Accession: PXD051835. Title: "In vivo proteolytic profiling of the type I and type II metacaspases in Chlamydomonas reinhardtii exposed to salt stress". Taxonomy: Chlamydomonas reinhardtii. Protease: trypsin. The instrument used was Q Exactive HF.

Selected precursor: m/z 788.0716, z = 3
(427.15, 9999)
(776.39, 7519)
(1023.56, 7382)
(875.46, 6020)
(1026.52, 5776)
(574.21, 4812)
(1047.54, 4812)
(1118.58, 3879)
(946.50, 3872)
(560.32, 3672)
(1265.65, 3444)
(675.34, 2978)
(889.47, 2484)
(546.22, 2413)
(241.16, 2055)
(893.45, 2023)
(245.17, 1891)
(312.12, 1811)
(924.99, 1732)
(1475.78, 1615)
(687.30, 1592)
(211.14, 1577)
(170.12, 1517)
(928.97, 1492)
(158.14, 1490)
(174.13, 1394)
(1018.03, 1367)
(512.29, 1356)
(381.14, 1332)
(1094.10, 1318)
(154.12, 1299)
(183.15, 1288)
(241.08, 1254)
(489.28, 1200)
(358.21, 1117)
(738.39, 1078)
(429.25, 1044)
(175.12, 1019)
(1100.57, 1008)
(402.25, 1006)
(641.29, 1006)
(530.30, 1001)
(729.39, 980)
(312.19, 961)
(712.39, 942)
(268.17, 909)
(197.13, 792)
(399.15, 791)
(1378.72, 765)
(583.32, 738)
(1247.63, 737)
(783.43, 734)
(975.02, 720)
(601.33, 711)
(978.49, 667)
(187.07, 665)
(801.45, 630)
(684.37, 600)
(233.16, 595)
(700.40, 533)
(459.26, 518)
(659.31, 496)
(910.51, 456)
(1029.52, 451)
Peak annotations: 175.12 y1+ +R; 402.25 y4+ +GVA; 489.28 y5+ +S; 560.32 y6+ +A; 675.34 y7+ +D; 776.39 y8+ +T; 875.46 y9+ +V; 946.50 y10+ +A; 1047.54 y11+ +T; 1118.58 y12+ +A; 1265.65 y13+ +F; 1378.72 y14+ +L; 1475.78 y15+ +P; 738.39 y15++; 241.08 b2+ +[-17.0265]-QE; 312.12 b3+ +A; 427.15 b4+ +D; 574.21 b5+ +F; 687.30 b6+ +I; 1100.57 y12-H2O+; 1247.63 y13-H2O+; 729.39 y15-H2O++; 399.15 a4+; 546.22 a5+; 659.31 a6+; 183.15 int PL-CO; 187.07 int AD; 211.14 int PL; 312.19 int TPL; 358.21 int PLF; 429.25 int PLFA; 459.26 int TPLF; 530.30 int PLFAT; 601.33 int PLFATA
Peptide candidates:
#1 [-17.0265]-QEADFIVTPLFATAVTDASGVAR: 99%
Mods: cyclisation to pyroglutamate on the N-terminus | Formula: C106H164N26O35 | Theoretical neutral mass: 2361.1852 Da | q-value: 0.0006 | Protein match: Alpha-2-macroglobulin domain-containing protein (CHLRE_16g677765v5, A0A2K3CVV8) | Protein's organism: Chlamydomonas reinhardtii | Measured neutral mass: 2361.193 Da | Stretches of unproven order: Q1-E2, V7-T8, G20-A22